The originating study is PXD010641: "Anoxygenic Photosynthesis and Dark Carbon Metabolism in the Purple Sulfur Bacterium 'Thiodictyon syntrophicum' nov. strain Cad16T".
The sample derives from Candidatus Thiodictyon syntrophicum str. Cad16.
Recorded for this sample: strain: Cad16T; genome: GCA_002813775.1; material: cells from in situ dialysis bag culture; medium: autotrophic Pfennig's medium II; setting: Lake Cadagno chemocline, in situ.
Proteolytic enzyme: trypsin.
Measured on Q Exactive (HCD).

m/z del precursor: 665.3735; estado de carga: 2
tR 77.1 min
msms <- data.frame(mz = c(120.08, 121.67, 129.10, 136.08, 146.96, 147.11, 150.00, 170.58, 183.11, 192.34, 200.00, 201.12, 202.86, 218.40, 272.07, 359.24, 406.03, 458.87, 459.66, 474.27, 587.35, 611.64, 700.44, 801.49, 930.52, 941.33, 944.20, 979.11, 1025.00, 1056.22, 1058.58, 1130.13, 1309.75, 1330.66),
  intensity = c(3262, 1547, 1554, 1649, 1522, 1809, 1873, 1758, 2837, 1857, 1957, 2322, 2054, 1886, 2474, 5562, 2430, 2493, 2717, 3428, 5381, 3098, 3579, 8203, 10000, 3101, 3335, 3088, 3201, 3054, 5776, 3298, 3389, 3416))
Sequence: LSAGAETLLDLAR
Probability correct: 99%
Not ruled out: none found
PTMs: none
Molecular formula: C57H100N16O20
Calculated mass: 1328.7300 Da
Explained intensity: 43%
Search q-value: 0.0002
From protein: Phosphorylase (THSYN_19190, A0A2K8UH26)
Neutral mass: 1328.732 Da
Residues the ladder does not order: L1-S2, G4-A5, L11-R13
Annotation: [(359.24, "y(3)+"), (474.27, "y(4)+"), (587.35, "y(5)+"), (700.44, "y(6)+"), (801.49, "y(7)+"), (930.52, "y(8)+"), (1058.58, "y(10)+"), (201.12, "b(2)+"), (183.11, "b(2)-H2O+")]